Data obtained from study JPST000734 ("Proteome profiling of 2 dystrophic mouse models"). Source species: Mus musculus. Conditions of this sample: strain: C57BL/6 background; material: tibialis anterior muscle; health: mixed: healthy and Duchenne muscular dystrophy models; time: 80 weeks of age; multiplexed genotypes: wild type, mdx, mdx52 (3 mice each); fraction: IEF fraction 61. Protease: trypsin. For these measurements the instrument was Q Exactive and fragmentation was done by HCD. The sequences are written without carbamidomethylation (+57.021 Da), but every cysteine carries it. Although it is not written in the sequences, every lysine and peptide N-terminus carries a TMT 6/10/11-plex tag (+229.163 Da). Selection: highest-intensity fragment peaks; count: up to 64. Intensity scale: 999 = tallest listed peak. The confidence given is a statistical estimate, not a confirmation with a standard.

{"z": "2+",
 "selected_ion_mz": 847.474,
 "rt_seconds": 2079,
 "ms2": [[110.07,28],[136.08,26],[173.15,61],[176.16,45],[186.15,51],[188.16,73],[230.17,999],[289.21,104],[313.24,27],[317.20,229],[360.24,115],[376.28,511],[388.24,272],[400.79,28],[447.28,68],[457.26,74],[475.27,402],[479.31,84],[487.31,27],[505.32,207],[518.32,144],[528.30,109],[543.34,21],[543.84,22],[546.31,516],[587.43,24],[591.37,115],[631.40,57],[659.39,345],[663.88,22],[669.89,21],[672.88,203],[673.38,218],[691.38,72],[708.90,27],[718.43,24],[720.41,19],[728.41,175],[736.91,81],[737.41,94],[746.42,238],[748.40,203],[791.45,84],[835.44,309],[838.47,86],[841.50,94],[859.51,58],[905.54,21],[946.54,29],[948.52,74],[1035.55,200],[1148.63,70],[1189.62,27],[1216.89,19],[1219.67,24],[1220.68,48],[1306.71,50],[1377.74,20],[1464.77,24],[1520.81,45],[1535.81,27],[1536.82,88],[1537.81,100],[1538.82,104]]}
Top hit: SASALSISGGEEK, very strong, 99%
Chemical formula: C66[13C]8H126N16[15N]2O26
Calculated mass: 1692.9300 Da
Observed mass: 1692.933 Da
Marked peaks: 230.17 -> tag ion | 546.31 -> b4 | 376.28 -> y1 | 475.27 -> b3 | 659.39 -> b5 | 835.44 -> y6 | 388.24 -> b2 | 746.42 -> b6 | 317.20 -> b1 | 505.32 -> y2 | 748.40 -> y5 | 1035.55 -> y8 | 728.41 -> b6-H2O | 518.32 -> a4 | 360.24 -> a2 | 528.30 -> b4-H2O | 289.21 -> a1 | 841.50 -> b7-H2O | 838.47 -> p-H2O^2 | 948.52 -> y7 | 457.26 -> b3-H2O | 691.38 -> y4 | 1148.63 -> y9 | 447.28 -> a3 | 859.51 -> b7 | 631.40 -> a5 | 1306.71 -> y11 | 946.54 -> b8 | 487.31 -> y2-H2O | 1189.62 -> b11 | 1219.67 -> y10 | 718.43 -> a6 | 1377.74 -> y12